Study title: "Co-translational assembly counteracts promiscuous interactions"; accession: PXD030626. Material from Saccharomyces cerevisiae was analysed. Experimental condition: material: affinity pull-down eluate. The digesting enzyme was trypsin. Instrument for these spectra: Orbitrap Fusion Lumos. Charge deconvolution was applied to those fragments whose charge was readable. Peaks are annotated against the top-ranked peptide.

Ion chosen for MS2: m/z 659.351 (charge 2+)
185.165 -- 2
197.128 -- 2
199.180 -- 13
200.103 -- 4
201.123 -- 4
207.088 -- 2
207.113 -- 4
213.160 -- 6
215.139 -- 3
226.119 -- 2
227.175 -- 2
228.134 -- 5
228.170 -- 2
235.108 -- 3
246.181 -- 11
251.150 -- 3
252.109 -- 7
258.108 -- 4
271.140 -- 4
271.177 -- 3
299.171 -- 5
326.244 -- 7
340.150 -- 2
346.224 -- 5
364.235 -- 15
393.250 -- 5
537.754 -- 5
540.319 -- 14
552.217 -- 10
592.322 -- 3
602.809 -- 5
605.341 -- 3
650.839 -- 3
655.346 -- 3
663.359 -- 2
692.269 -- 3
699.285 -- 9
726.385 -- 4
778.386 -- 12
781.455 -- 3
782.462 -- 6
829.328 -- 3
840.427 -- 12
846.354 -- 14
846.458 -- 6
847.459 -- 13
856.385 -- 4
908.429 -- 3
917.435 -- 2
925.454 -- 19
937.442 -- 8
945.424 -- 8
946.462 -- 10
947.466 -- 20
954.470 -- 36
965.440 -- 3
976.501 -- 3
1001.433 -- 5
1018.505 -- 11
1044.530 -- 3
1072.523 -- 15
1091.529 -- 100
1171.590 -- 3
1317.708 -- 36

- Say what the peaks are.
    246.181 y2
  393.250 y3
  540.319 y4
  655.346 y5
  726.385 y6
  840.427 y7
  954.470 y8
  1091.529 y9
  602.809 y10++
  227.175 b2
  364.235 b3
  592.322 b5
  663.359 b6
  778.386 b7
  925.454 b8
  1072.523 b9
  1171.590 b10
  228.170 y2-H2O
  937.442 y8-NH3
  537.754 y9-NH3++
  346.224 b3-H2O
  908.429 b8-NH3
  199.180 a2
  1044.530 a9
  650.839 precursor-NH3++
  251.150 internal-IH
  252.109 internal-HN

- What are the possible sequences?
  #1 LIHNNADFFVK, confident, 99%

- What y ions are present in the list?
  y2, y3, y4, y5, y6, y7, y8, y9 and y10.

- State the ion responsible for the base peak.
  The signal at m/z 1091.529 is annotated y9: the last 9 residues (HNNADFFVK), charge 1+.

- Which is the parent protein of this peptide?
  T-complex protein 1 subunit eta (CCT7, P42943), residues 170 to 180.